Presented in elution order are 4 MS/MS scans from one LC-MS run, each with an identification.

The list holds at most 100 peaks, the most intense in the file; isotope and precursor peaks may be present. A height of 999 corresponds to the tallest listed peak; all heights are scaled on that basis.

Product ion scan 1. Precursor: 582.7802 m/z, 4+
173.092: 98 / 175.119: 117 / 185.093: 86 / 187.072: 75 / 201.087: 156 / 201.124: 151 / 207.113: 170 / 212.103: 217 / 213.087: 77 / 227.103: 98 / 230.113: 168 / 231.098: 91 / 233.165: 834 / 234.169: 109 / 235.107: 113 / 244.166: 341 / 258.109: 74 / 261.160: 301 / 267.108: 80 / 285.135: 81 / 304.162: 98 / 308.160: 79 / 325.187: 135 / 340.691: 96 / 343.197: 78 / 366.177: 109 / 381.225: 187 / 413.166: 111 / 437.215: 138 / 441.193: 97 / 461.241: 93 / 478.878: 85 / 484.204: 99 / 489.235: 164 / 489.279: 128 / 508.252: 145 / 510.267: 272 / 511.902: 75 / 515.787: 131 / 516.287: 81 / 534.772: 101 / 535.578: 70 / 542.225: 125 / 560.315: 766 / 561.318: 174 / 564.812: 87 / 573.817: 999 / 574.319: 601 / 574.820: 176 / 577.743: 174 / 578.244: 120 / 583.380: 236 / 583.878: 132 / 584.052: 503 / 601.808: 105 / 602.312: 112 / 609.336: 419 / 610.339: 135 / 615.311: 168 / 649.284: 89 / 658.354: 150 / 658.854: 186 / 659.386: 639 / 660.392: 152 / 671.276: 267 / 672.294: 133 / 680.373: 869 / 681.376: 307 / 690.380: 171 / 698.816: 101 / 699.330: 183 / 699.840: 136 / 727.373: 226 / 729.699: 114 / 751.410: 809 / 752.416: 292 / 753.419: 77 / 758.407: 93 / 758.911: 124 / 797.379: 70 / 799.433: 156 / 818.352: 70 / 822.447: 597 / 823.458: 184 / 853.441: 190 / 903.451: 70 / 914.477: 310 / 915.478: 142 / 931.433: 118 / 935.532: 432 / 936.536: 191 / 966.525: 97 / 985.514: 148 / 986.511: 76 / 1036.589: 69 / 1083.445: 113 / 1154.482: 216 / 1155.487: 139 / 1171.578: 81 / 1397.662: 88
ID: LFTEGM[Oxidation]HVPEGEAYAAVEHPK
Confidence: 99%
Elemental formula: C104H154N26O33S; Theoretical neutral mass: 2327.0892 Da
Ions assigned: 233.165 (a2), 234.169 (a2 M+1), 244.166 (y2), 258.109 (internal GEA), 261.160 (b2), 340.691 (y6 2+), 366.177 (internal VEH), 381.225 (y3), 413.166 (internal PEGE), 437.215 (internal AVEH), 441.193 (internal GM[Oxidation]HV), 484.204 (internal PEGEA), 510.267 (y4), 609.336 (y5), 610.339 (y5 M+1), 672.294 (b12 2+), 680.373 (y6), 681.376 (y6 M+1), 698.816 (b13-H2O 2+), 751.410 (y7), 752.416 (y7 M+1), 753.419 (y7 M+2), 914.477 (y8), 915.478 (y8 M+1), 931.433 (b8), 985.514 (y9), 986.511 (y9 M+1), 1171.578 (y11), 1397.662 (y13)

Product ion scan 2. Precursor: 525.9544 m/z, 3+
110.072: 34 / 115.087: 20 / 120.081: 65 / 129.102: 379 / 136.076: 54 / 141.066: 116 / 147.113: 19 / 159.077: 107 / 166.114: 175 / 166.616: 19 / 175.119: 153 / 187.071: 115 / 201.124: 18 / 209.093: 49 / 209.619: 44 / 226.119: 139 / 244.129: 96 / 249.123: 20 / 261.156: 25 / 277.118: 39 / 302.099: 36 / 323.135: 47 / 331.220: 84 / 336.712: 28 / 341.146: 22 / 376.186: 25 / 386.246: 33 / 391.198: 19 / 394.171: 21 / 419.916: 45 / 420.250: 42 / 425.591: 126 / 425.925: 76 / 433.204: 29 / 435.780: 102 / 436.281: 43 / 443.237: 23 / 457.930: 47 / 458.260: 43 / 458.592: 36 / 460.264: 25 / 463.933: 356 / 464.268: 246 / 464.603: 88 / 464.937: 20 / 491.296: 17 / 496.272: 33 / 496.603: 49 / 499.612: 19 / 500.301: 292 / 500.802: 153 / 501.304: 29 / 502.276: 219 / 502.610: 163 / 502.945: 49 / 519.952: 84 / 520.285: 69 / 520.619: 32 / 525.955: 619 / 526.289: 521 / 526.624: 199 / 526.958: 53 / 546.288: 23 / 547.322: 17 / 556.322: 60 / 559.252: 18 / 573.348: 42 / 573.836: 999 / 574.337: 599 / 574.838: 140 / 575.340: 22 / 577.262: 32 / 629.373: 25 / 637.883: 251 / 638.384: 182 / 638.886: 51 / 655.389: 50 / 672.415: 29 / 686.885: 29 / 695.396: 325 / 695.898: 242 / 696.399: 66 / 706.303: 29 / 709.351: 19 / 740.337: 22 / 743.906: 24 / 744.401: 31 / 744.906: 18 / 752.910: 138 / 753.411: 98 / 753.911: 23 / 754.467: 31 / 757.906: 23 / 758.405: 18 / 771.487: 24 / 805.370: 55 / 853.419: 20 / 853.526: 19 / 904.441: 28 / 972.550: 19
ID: ADDKFEVVVLERR
Confidence: 99%
Elemental formula: C69H114N20O22; Theoretical neutral mass: 1574.8417 Da
Ions assigned: 120.081 (F immonium), 159.077 (a2), 166.114 (y2 2+), 166.616 (y2 2+ M+1), 175.119 (y1), 187.071 (b2), 244.129 (internal DK), 249.123 (internal FE-CO), 277.118 (internal FE), 302.099 (b3), 331.220 (y2), 336.712 (y5 2+), 376.186 (internal FEV), 386.246 (y6 2+), 391.198 (internal DKF), 425.591 (y10 3+), 425.925 (y10 3+ M+1), 435.780 (y7 2+), 436.281 (y7 2+ M+1), 443.237 (y3-NH3), 460.264 (y3), 463.933 (y11 3+), 464.268 (y11 3+ M+1), 464.603 (y11 3+ M+2), 464.937 (y11 3+ M+3), 491.296 (y8-H2O 2+), 500.301 (y8 2+), 500.802 (y8 2+ M+1), 501.304 (y8 2+ M+2), 502.276 (y12 3+), 502.610 (y12 3+ M+1), 502.945 (y12 3+ M+2), 519.952 (prec-H2O 3+), 520.285 (prec-H2O 3+ M+1), 520.619 (prec-H2O 3+ M+2), 525.955 (prec 3+), 526.289 (prec 3+ M+1), 526.624 (prec 3+ M+2), 526.958 (prec 3+ M+3), 556.322 (y4-NH3), 559.252 (b5-H2O), 573.348 (y4), 573.836 (y9 2+), 574.337 (y9 2+ M+1), 574.838 (y9 2+ M+2), 575.340 (y9 2+ M+3), 577.262 (b5), 629.373 (y10-NH3 2+), 637.883 (y10 2+), 638.384 (y10 2+ M+1), 638.886 (y10 2+ M+2), 655.389 (y5-NH3), 672.415 (y5), 686.885 (y11-NH3 2+), 695.396 (y11 2+), 695.898 (y11 2+ M+1), 696.399 (y11 2+ M+2), 706.303 (b6), 743.906 (y12-H2O 2+), 744.401 (y12-NH3 2+), 744.906 (y12-NH3 2+ M+1), 752.910 (y12 2+), 753.411 (y12 2+ M+1), 753.911 (y12 2+ M+2), 771.487 (y6), 805.370 (b7), 853.526 (y7-NH3), 904.441 (b8)

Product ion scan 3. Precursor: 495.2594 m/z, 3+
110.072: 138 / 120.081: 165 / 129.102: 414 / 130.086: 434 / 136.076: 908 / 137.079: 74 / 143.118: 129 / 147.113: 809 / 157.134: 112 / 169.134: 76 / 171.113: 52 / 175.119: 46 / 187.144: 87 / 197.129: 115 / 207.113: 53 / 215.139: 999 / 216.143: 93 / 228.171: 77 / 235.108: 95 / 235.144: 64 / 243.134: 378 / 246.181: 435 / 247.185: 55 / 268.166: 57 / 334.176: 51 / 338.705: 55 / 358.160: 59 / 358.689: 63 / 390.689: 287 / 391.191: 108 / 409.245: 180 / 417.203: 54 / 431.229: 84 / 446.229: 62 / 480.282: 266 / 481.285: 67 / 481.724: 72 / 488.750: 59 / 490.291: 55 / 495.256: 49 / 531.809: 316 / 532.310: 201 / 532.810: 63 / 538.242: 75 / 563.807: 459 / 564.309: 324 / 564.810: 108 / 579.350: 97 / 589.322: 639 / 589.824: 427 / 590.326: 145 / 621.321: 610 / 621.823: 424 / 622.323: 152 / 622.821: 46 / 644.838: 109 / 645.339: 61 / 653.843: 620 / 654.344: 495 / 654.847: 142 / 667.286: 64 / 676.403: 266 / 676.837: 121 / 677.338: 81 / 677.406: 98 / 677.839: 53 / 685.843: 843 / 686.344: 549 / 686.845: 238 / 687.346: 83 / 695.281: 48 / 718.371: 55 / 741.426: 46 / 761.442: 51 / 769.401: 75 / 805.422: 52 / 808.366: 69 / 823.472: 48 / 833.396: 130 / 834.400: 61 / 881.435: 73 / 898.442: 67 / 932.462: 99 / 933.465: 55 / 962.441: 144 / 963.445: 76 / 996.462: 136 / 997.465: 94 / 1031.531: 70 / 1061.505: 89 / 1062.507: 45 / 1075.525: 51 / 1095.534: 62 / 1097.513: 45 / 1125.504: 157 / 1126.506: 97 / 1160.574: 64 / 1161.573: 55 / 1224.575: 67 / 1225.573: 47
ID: LEDM[Oxidation]RFPVAYVK
Confidence: 99%
Elemental formula: C68H106N16O19S; Theoretical neutral mass: 1482.7541 Da
Ions assigned: 120.081 (F immonium), 129.102 (y1-H2O), 130.086 (y1-NH3), 136.076 (Y immonium), 137.079 (Y immonium M+1), 143.118 (internal VA-CO), 147.113 (y1), 169.134 (internal PV-CO), 171.113 (internal VA), 197.129 (internal PV), 207.113 (internal AY-CO), 215.139 (a2), 216.143 (a2 M+1), 228.171 (y2-H2O), 235.108 (internal AY), 243.134 (b2), 246.181 (y2), 247.185 (y2 M+1), 268.166 (internal PVA), 334.176 (internal VAY), 338.705 (y6 2+), 358.160 (b3), 409.245 (y3), 431.229 (internal PVAY), 480.282 (y4), 481.285 (y4 M+1), 490.291 (y8 2+), 495.256 (prec 3+), 531.809 (y9-CH4SO 2+), 532.310 (y9-CH4SO 2+ M+1), 532.810 (y9-CH4SO 2+ M+2), 563.807 (y9 2+), 564.309 (y9 2+ M+1), 564.810 (y9 2+ M+2), 579.350 (y5), 589.322 (y10-CH4SO 2+), 589.824 (y10-CH4SO 2+ M+1), 590.326 (y10-CH4SO 2+ M+2), 621.321 (y10 2+), 621.823 (y10 2+ M+1), 622.323 (y10 2+ M+2), 622.821 (y10 2+ M+3), 653.843 (y11-CH4SO 2+), 654.344 (y11-CH4SO 2+ M+1), 654.847 (y11-CH4SO 2+ M+2), 676.403 (y6), 676.837 (y11-H2O 2+), 677.338 (y11-H2O 2+ M+1), 677.406 (y6 M+1), 677.839 (y11-H2O 2+ M+2), 685.843 (y11 2+), 686.344 (y11 2+ M+1), 686.845 (y11 2+ M+2), 687.346 (y11 2+ M+3), 808.366 (b6), 823.472 (y7), 1075.525 (b9)

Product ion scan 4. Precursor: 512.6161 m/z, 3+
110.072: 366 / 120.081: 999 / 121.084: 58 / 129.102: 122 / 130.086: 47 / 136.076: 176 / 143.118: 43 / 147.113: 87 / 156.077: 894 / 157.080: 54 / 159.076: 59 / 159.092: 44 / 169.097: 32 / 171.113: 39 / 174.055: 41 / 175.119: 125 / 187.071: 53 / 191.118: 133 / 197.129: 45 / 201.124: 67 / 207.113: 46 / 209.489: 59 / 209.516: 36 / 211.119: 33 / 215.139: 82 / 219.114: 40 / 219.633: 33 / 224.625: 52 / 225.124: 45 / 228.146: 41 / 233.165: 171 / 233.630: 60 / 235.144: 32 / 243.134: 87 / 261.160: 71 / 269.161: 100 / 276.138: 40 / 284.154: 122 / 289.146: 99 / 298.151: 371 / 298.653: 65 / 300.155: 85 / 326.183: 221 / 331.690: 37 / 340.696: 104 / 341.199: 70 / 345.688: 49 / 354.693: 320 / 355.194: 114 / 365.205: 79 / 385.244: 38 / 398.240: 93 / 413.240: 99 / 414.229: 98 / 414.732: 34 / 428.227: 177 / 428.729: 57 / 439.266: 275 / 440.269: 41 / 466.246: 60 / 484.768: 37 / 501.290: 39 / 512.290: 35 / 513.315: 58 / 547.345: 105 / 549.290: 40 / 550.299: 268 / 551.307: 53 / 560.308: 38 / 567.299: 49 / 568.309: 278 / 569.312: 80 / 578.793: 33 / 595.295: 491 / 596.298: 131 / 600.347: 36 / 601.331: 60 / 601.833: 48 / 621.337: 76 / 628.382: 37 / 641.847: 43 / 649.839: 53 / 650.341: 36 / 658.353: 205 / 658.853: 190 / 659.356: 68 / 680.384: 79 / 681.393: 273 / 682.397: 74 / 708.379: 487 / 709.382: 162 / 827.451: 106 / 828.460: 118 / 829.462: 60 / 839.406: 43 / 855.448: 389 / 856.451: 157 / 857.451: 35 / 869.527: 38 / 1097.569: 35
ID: ARHTELFIELGIH
Confidence: 99%
Elemental formula: C70H110N20O19; Theoretical neutral mass: 1534.8256 Da
Ions assigned: 110.072 (H immonium), 120.081 (F immonium), 121.084 (F immonium M+1), 143.118 (internal LG-CO), 156.077 (y1), 157.080 (y1 M+1), 171.113 (internal LG), 211.119 (b2-NH3), 215.139 (internal EL-CO), 224.625 (b4-H2O 2+), 225.124 (internal EL-H2O), 228.146 (b2), 233.165 (internal LF-CO), 233.630 (b4 2+), 243.134 (internal EL), 261.160 (internal LF), 269.161 (y2), 289.146 (b5-H2O 2+), 298.151 (b5 2+), 298.653 (b5 2+ M+1), 300.155 (internal ELG), 326.183 (y3), 345.688 (b6-H2O 2+), 354.693 (b6 2+), 355.194 (b6 2+ M+1), 365.205 (b3), 413.240 (internal IELG), 428.227 (b7 2+), 428.729 (b7 2+ M+1), 439.266 (y4), 440.269 (y4 M+1), 484.768 (b8 2+), 549.290 (b9 2+), 550.299 (y5-H2O), 551.307 (y5-H2O M+1), 567.299 (a5), 568.309 (y5), 569.312 (y5 M+1), 595.295 (b5), 596.298 (b5 M+1), 680.384 (a6), 681.393 (y6), 682.397 (y6 M+1), 708.379 (b6), 709.382 (b6 M+1), 827.451 (a7), 828.460 (y7), 829.462 (y7 M+1), 855.448 (b7), 856.451 (b7 M+1), 857.451 (b7 M+2), 1097.569 (b9)

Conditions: Origin (species): Cupriavidus necator H16. Protease: trypsin. Fragmentation was carried out by HCD, with Q Exactive HF as the instrument.